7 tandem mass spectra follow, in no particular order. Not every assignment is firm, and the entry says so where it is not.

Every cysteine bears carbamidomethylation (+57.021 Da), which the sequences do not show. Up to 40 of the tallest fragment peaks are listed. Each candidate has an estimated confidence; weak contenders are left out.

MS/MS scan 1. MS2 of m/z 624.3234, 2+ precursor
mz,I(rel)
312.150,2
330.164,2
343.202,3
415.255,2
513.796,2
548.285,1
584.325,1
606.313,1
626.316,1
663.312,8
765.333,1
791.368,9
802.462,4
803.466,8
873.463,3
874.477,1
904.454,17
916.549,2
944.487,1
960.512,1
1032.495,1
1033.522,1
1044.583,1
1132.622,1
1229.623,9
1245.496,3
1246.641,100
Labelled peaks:
343.202  b2
548.285  y4
663.312  y5
791.368  y6
904.454  y7
1246.641  precursor
Leading candidate: K[+86.0368]QLQDEMLR as its M+1 isotope (0.90)
Matched intensity: 73%; Order not shown by the fragments: K1-Q2, E6-R9

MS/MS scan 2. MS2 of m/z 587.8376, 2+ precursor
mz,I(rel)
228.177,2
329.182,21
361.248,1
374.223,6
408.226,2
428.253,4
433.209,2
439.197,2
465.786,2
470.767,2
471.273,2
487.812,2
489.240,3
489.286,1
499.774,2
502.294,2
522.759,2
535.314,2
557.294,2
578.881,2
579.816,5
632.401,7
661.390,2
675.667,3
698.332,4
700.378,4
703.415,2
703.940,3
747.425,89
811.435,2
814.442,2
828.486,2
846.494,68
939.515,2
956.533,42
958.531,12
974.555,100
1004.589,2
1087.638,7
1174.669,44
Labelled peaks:
329.182  b3
361.248  y3
374.223  y6(2+)
428.253  b4
535.314  y9-18(2+)
632.401  y5
747.425  y6
814.442  b7
828.486  y7-18
846.494  y7
956.533  y8-18
974.555  y8
1087.638  y9
1174.669  precursor
Leading candidate: SIQVDGK[+86.0368]TIK (0.85)
Matched intensity: 85%; Order not shown by the fragments: G6-K7, T8-K10

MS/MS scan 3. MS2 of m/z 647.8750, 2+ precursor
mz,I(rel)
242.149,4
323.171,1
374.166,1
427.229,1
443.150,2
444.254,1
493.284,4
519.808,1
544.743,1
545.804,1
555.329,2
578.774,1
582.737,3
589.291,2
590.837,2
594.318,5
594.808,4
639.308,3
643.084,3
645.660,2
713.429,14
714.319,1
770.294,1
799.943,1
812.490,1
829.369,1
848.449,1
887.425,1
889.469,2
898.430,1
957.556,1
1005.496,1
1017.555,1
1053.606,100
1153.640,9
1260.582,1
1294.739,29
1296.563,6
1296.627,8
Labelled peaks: no ion series assigned
Leading candidate: none found

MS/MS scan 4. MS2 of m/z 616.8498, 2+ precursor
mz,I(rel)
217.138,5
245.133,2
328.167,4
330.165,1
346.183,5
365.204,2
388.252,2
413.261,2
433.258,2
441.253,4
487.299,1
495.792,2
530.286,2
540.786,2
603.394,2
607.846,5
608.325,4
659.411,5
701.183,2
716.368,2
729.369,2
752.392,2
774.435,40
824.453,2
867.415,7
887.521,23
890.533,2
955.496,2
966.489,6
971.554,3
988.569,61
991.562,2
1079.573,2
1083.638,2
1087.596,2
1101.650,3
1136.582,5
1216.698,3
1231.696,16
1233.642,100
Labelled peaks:
217.138  a2
245.133  b2
328.167  b3-18
330.165  internal TID
346.183  b3
388.252  y3
441.253  b4-18
607.846  precursor-18(2+)
659.411  y5
774.435  y6
887.521  y7
955.496  b8-18
971.554  y8-17
988.569  y8
1083.638  y9-18
1101.650  y9
Leading candidate: MITIDGK[+86.0368]QIK (0.90)
Matched intensity: 49%; Order not shown by the fragments: G6-K7, Q8-K10

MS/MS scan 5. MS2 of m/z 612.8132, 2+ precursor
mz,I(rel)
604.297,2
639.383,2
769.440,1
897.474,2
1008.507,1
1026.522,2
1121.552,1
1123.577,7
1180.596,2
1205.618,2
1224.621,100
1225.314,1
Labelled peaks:
604.297  precursor-17(2+)
639.383  y4
897.474  y6
1008.507  y7-18
1026.522  y7
1123.577  y8
1224.621  precursor
Leading candidate: TPEEEK[+86.0368]LHR (0.35)

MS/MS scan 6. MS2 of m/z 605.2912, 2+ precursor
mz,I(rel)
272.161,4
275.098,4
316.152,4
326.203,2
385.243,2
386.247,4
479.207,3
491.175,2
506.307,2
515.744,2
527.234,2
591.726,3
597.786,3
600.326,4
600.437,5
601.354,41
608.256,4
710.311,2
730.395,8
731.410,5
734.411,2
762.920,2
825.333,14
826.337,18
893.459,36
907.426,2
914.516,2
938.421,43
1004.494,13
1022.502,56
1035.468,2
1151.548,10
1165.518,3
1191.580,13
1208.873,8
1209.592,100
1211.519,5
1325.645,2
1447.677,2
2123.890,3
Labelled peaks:
272.161  b2
385.243  b3
710.311  y5
825.333  y6
938.421  y7
1035.468  b8
Leading candidate: GK[+86.0368]LDDYQER (0.85)
Matched intensity: 15%; Order not shown by the fragments: G1-K2, D5-E8

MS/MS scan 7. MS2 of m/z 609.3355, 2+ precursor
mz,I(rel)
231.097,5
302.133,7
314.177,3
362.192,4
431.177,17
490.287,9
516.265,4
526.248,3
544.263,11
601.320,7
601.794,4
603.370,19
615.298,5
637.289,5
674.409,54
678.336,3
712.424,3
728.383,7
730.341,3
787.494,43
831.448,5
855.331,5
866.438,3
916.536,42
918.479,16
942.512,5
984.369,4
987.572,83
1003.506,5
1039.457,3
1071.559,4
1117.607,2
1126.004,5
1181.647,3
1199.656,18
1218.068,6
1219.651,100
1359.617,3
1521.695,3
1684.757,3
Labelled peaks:
231.097  b2
302.133  b3
431.177  b4
490.287  y3
516.265  a5
526.248  b5-18
544.263  b5
603.370  y4
615.298  b6
674.409  y5
728.383  b7
787.494  y6
916.536  y7
942.512  b8
987.572  y8
1071.559  b9
Leading candidate: TEAEIALK[+86.0368]EK (0.85)
Matched intensity: 60%; Order not shown by the fragments: T1-E2

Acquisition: The sample was prepared from Mus musculus. Digestion: trypsin. The mass spectrometer used for acquisition was timsTOF Pro. Fragment m/z values are singly charged equivalents where a charge could be assigned, and as recorded otherwise.